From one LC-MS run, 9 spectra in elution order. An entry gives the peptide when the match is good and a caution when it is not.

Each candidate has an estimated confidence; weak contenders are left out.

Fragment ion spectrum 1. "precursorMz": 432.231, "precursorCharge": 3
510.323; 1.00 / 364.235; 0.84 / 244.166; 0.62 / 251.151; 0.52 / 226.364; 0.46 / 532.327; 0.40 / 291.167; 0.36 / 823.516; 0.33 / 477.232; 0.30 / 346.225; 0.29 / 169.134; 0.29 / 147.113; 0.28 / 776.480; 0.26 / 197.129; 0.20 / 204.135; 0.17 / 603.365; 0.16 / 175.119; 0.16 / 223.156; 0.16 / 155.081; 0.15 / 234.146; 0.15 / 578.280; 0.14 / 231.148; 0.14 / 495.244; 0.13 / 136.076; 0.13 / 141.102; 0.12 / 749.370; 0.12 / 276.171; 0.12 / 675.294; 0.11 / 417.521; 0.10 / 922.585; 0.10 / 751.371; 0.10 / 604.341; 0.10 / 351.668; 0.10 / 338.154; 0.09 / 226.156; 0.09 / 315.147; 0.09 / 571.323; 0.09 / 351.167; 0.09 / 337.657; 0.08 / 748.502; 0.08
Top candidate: HLIPAANTGE[+57.0215]SK, 0.50; else HLIPAANTGESK[+57.0215], 0.25
Localization is not certain.
Identified fragments, assuming the first:
- 364.235: b3
- 251.151: b2
- 532.327: b5
- 477.232: y4
- 346.225: b3-18
- 147.113: y1
- 603.365: b6
- 223.156: a2
- 234.146: y2
- 578.280: y5
- 231.148: b4^2+
- 675.294: y6-17
- 338.154: y6-17^2+
- 337.657: y6-18^2+

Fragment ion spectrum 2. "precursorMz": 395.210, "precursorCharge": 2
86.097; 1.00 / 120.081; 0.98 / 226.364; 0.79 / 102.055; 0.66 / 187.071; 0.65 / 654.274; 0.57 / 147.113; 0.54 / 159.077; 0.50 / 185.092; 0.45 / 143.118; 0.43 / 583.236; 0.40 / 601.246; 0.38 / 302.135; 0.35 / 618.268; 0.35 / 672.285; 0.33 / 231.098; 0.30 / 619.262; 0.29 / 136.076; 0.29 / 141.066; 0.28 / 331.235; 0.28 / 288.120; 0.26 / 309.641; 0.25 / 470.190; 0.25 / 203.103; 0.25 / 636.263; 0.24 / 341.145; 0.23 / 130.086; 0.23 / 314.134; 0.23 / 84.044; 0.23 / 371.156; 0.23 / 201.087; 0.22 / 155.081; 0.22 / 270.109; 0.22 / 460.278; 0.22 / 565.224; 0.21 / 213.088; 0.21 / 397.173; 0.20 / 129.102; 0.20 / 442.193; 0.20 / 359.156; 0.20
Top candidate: none found

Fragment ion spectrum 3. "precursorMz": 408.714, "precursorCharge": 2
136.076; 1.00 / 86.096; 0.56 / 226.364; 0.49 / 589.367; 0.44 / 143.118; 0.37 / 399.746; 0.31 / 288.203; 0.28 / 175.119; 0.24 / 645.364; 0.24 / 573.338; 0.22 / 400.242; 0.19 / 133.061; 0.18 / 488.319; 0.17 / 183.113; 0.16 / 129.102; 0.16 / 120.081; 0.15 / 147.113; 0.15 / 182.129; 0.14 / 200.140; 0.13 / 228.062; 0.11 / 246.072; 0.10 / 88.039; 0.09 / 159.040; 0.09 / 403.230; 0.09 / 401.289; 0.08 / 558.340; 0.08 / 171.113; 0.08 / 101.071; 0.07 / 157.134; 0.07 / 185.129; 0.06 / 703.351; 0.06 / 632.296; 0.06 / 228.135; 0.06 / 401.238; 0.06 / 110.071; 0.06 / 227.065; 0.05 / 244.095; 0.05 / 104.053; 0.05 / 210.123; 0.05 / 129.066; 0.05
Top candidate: QDGDILR, 0.90
Identified fragments:
- 86.096: imm L/I
- 288.203: y2
- 175.119: y1
- 573.338: y5
- 88.039: imm D
- 401.289: y3
- 101.071: a1
- 227.065: b2-17
- 244.095: b2

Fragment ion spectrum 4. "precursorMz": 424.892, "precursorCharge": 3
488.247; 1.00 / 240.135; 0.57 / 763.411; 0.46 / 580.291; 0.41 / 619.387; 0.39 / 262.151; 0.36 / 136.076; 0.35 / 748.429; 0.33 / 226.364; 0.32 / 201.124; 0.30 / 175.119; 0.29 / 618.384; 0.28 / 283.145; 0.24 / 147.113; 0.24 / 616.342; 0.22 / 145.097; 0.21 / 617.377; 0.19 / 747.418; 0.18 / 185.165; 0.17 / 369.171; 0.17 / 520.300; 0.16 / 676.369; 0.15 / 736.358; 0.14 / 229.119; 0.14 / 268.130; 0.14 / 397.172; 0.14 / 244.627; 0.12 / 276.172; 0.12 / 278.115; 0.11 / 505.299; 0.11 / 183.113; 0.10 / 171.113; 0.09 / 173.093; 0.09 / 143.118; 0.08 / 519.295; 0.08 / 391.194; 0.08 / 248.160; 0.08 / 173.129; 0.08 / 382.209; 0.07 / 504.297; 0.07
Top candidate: LGN[-17.0265]IEFKPESR, 0.75
Identified fragments:
- 488.247: y4
- 240.135: a3
- 763.411: y6
- 580.291: y10^2+
- 262.151: y2
- 175.119: y1
- 616.342: y5
- 268.130: b3
- 397.172: int(GN[-17.0265]IE)
- 244.627: y4^2+
- 276.172: int(FK)
- 171.113: b2
- 143.118: a2
- 391.194: y3
- 382.209: y6^2+

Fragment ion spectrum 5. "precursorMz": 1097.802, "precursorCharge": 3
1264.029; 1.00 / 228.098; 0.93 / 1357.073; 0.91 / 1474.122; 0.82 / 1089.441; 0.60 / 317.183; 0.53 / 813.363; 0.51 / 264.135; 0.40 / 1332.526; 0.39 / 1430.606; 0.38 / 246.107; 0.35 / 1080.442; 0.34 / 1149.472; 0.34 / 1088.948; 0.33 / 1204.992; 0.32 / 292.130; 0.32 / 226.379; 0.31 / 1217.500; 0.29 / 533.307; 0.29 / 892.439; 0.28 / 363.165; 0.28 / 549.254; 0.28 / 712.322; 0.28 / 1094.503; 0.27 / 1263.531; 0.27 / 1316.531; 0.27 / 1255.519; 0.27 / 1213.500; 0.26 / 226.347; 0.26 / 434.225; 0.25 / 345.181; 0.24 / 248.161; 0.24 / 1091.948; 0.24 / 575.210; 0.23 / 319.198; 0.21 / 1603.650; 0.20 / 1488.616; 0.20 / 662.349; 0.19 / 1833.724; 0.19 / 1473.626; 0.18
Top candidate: STGVSFWTQDSDEN[+0.9840]EQEQQSDTEEGSNKK, 0.55; else STGVSFWTQDSDENEQEQQ[+0.9840]SDTEEGSNKK, 0.10; else STGVSFWTQDSDENEQ[+0.9840]EQQSDTEEGSNKK, 0.10; else STGVSFWTQDSDENEQEQ[+0.9840]QSDTEEGSNKK, 0.10
Localization is not certain.
Identified fragments, assuming the first:
- 1264.029: y22^2+
- 228.098: b3-18
- 1357.073: y23^2+
- 1474.122: y25^2+
- 317.183: a4
- 1430.606: y24^2+
- 246.107: b3
- 1149.472: y20^2+
- 1204.992: y21-17^2+
- 533.307: y5
- 892.439: y8
- 1094.503: y10
- 1255.519: y22-17^2+
- 1213.500: y21^2+
- 345.181: b4
- 1091.948: y19^2+
- 662.349: y6

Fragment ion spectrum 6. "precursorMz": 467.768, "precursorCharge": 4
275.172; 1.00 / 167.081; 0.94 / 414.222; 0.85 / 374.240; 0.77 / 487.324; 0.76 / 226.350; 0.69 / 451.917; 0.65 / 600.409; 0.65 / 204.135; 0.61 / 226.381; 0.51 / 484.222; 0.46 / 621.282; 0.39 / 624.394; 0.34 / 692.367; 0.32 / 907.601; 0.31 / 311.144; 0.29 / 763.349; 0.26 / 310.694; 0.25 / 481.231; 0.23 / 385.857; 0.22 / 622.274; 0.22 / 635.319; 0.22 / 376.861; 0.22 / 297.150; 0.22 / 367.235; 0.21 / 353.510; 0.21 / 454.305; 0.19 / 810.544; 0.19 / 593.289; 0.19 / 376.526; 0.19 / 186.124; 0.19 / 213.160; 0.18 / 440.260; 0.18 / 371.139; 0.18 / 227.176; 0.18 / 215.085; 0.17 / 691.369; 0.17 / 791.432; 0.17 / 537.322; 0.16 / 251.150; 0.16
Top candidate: QME[-18.0106]LHPDKPPILLVAGK, 0.70; else QMELHPD[-18.0106]KPPILLVAGK, 0.10
Localization is not certain.
Identified fragments, assuming the first:
- 275.172: y3
- 374.240: y4
- 487.324: y5
- 600.409: y6
- 204.135: y2
- 484.222: b4
- 621.282: b5
- 624.394: y12^2+
- 907.601: y9
- 311.144: b5^2+
- 481.231: b8^2+
- 385.857: b10^3+
- 353.510: b9^3+
- 454.305: y9^2+
- 810.544: y8
- 593.289: a5
- 186.124: y2-18
- 213.160: int(LV)
- 371.139: b3
- 227.176: int(IL)
- 691.369: b12^2+
- 251.150: int(LH)

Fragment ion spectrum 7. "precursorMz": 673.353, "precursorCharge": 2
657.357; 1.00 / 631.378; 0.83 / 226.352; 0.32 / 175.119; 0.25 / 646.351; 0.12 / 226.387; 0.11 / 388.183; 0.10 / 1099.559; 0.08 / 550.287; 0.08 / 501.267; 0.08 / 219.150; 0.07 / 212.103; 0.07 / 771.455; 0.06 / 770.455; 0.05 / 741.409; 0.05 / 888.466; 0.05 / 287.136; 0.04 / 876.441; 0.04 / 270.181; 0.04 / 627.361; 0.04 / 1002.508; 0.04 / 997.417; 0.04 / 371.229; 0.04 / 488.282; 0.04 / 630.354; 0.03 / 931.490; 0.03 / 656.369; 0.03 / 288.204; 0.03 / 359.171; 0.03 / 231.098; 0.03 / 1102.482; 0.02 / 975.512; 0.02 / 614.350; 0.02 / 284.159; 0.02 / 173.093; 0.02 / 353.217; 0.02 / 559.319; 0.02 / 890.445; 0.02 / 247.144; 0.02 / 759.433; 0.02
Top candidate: FVPNFNGPNAIR, 0.99
Identified fragments:
- 175.119: y1
- 1099.559: y10
- 550.287: y10^2+
- 219.150: a2
- 741.409: y7
- 888.466: y8
- 627.361: y6
- 1002.508: y9
- 288.204: y2
- 247.144: b2

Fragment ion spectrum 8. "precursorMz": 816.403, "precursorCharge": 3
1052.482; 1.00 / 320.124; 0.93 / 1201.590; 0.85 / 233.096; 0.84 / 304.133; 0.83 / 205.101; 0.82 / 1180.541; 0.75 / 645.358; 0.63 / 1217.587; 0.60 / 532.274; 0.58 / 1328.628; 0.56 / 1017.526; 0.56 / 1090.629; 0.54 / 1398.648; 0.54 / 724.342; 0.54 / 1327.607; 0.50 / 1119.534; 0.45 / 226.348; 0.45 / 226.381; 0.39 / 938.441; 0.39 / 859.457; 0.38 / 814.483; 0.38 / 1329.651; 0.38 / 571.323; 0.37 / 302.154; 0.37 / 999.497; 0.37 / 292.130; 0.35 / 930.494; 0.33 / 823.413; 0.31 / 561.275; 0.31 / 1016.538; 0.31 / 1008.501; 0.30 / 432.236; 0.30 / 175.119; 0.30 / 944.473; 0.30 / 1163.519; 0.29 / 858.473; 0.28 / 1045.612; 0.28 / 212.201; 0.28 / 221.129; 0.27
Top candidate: N[+0.9840]GFIQSLKDDPSQSANVLGEAQK, 0.60; else NGFIQSLKDDPSQSAN[+0.9840]VLGEAQK, 0.25
Localization is not certain.
Identified fragments, assuming the first:
- 320.124: b3
- 645.358: y6
- 532.274: y5
- 1119.534: b10
- 292.130: a3
- 1016.538: y10
- 858.473: y8

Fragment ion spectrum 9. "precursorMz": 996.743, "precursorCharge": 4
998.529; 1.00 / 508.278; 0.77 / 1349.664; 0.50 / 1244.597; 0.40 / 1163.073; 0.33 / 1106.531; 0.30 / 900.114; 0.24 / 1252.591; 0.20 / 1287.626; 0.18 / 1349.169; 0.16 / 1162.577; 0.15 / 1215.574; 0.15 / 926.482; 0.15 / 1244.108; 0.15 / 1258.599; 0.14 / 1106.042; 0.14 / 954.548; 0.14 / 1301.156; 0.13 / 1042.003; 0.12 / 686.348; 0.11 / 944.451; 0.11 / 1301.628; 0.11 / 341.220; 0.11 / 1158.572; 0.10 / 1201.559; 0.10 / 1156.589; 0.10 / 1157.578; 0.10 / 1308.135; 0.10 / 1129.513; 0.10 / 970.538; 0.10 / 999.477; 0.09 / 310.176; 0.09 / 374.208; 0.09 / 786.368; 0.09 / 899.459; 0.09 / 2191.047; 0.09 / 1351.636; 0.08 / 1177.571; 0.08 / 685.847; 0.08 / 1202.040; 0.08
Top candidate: VLQN[+0.9840]GGDKLETMPLYLEDDIRPDIKDDIYDPTYK, 0.55
Identified fragments:
- 508.278: y4
- 1163.073: y19^2+ 13C
- 1287.626: b12
- 1349.169: y22^2+
- 1162.577: y19^2+
- 926.482: b9
- 1244.108: y20^2+
- 1106.042: y18^2+
- 686.348: y11^2+ 13C
- 341.220: b3
- 1156.589: b11
- 1129.513: y9
- 310.176: y2
- 374.208: int(PLY)
- 786.368: y6
- 899.459: y7
- 685.847: y11^2+

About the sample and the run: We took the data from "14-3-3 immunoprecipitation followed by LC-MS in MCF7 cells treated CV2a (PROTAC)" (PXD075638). The analysed material came from Homo sapiens. The sample: strain: MCF7; material: cells; extract: pan-14-3-3 immunoprecipitation. Proteins were digested with trypsin. Spectra from Orbitrap Exploris 480, fragmentation method HCD.